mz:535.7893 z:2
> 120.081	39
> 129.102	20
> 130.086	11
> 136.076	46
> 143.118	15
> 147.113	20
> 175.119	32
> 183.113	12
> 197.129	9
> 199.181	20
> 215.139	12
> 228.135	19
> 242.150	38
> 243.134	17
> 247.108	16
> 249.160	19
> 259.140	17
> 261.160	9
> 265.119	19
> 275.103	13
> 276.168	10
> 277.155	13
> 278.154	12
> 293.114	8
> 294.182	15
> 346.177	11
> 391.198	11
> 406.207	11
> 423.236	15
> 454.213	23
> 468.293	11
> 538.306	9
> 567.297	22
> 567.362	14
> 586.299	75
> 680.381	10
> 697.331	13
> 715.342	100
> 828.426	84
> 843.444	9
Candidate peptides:
1. INYILC(cam)FK, probability 99%
Modifications: carbamidomethylation on C6
Calculated mass: 1069.5630 Da
Intensity explained: 29%
Backbone bonds with an ion: 6 of 7
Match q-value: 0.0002
Protein: ATPase AAA-type core domain-containing protein (HMPREF0397_0949, D5RCL4)
Species: Fusobacterium nucleatum
Order not shown by the fragments: I1-N2
Peak labels:
mz,ion
147.113,y(1)
294.182,y(2)
454.213,y(3)
567.297,y(4)
680.381,y(5)
843.444,y(6)
228.135,b(2)
391.198,b(3)
129.102,y(1)-H2O
130.086,y(1)-NH3
277.155,y(2)-NH3
120.081,imm F
136.076,imm Y
Probable second peptide in the scan: AGIIEYFTR [z=2] - y(1) 175.119, b(3) 242.150, y(2) 276.168, y(3) 423.236, y(4) 586.299, y(5) 715.342, y(6) 828.426

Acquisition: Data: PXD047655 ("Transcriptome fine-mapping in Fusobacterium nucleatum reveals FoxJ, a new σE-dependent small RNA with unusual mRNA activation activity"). Organism: Fusobacterium nucleatum subsp. nucleatum ATCC 23726. Recorded for this sample: strain: ATCC 23726; material: cells; genome: NZ_CP028109.1. Protein digestion was performed with trypsin. Which instrument and fragmentation? Orbitrap Fusion and HCD.